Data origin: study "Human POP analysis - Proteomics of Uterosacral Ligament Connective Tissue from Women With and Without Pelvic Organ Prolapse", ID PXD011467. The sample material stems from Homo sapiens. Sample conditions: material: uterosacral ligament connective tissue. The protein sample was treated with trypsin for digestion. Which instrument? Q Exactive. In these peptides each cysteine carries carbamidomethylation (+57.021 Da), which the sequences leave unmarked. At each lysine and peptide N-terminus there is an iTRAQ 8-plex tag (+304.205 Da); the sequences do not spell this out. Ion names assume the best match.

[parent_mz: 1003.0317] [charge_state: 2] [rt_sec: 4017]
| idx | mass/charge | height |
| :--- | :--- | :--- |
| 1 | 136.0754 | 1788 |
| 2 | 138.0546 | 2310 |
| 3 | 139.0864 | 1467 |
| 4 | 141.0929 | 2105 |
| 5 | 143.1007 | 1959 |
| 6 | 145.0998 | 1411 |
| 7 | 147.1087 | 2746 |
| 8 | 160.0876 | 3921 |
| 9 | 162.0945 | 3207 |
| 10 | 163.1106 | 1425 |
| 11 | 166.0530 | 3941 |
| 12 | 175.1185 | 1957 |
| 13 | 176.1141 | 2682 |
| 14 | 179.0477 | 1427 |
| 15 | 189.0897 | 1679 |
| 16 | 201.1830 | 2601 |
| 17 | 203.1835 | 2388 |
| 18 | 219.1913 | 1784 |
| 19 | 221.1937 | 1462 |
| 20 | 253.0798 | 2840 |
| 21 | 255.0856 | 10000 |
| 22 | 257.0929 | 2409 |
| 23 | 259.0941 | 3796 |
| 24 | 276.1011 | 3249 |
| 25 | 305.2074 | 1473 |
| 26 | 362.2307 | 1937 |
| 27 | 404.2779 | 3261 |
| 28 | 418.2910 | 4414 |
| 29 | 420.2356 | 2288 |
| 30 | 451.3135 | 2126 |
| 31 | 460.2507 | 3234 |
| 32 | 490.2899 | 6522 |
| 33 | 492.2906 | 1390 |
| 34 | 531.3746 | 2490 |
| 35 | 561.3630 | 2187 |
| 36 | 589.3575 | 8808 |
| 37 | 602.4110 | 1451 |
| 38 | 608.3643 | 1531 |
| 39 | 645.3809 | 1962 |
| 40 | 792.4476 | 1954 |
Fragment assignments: nothing assigned
Sequences that fit: no reliable match
Precursor neutral mass: 2004.049 Da